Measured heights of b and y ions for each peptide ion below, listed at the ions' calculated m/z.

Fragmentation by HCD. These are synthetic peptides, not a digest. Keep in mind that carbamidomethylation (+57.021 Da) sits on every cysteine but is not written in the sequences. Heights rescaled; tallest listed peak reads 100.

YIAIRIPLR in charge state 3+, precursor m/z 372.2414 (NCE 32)
175.119 36 y1
193.132 1 y3²⁺
277.155 2 b2
288.203 1 y2
327.724 3 y5²⁺
348.192 1 b3
384.266 8 y6²⁺
385.256 19 y3
419.785 100 y7²⁺
476.327 49 y8²⁺
498.340 13 y4
654.441 1 y5

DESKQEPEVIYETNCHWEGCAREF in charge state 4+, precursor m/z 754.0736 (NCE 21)
166.086 3 y1
245.077 8 b2
472.204 11 b8²⁺
521.738 32 b9²⁺
578.280 17 b10²⁺
620.247 19 y14³⁺
657.942 11 y15³⁺
659.812 6 b11²⁺
676.269 3 y10²⁺
690.965 4 y16³⁺
717.305 8 b6
724.333 2 b12²⁺
733.290 11 y11²⁺
739.319 3 y6
766.330 9 y18³⁺
774.857 3 b13²⁺
783.814 22 y12²⁺
848.336 42 y13²⁺
923.739 8 y22³⁺
929.867 100 y14²⁺
943.400 16 b8
980.423 3 b16²⁺
986.409 32 y15²⁺
1035.943 10 y16²⁺
1042.469 21 b9
1155.553 10 b10

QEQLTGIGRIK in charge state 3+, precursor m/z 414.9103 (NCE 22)
147.113 5 y1
237.163 7 y4²⁺
258.108 11 b2
260.197 1 y2
293.705 10 y5²⁺
322.216 53 y6²⁺
372.740 100 y7²⁺
386.167 5 b3
416.298 1 y3
429.282 73 y8²⁺
473.319 50 y4
493.311 52 y9²⁺
499.251 6 b4
557.833 15 y10²⁺
586.404 8 y5
600.299 1 b5
643.425 41 y6
657.320 5 b6
744.473 10 y7
857.557 1 y8

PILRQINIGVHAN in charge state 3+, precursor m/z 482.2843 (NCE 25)
133.061 6 y1
204.098 11 y2
211.144 20 b2
240.668 2 b4²⁺
249.127 1 y5²⁺
304.698 14 b5²⁺
305.669 3 y6²⁺
324.228 1 b3
341.157 13 y3
361.240 13 b6²⁺
362.690 1 y7²⁺
418.261 37 b7²⁺
440.225 3 y4
474.803 7 b8²⁺
480.329 2 b4
497.247 31 y5
503.314 9 b9²⁺
552.848 5 b10²⁺
561.312 8 y10²⁺
608.388 11 b5
610.331 14 y6
617.854 100 y11²⁺
621.378 11 b11²⁺
656.896 2 b12²⁺
674.396 39 y12²⁺
721.472 4 b6
724.374 9 y7
835.515 8 b7
837.458 1 y8
965.516 1 y9
1005.620 2 b9
1104.689 3 b10

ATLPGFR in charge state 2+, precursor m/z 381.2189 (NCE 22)
173.092 11 b2
175.119 1 y1
238.634 31 y4²⁺
286.176 1 b3
295.176 16 y5²⁺
322.187 1 y2
379.209 4 y3
383.229 1 b4
476.262 100 y4
589.346 19 y5
690.393 2 y6

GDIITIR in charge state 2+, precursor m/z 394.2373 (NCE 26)
173.056 8 b2
175.119 10 y1
251.671 1 y4²⁺
286.140 16 b3
288.203 6 y2
308.213 2 y5²⁺
389.251 80 y3
399.224 1 b4
500.271 1 b5
502.335 100 y4
615.419 22 y5